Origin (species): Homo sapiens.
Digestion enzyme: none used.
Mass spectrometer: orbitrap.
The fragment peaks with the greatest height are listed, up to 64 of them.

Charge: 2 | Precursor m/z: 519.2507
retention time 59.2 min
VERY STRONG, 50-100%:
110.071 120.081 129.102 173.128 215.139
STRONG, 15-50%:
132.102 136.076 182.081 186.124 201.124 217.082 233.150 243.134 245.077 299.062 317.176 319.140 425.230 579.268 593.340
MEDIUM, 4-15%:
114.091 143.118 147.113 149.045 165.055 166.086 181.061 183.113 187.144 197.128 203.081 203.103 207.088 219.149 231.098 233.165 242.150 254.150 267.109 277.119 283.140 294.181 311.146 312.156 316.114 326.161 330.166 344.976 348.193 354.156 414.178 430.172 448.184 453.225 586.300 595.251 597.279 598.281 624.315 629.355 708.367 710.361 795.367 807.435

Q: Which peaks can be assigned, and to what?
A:
- y1 +Y, 182.08
- y2 +H, 319.14
- y3 +E, 448.18
- y4 +F, 595.25
- y6 +SL, 795.37
- b2 +LE, 243.13
- b3 +S, 330.17
- y3-18, 430.17
- b3-18, 312.16
- a2, 215.14
- internal SLF, 348.19
- internal FEH, 414.18
- imm H, 110.07
- imm F, 120.08
- imm Y, 136.08

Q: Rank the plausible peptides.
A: LESLFEHY
Certainty: 99%

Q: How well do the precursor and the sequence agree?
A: theoretical_mz=519.2506; error=+0.3 ppm.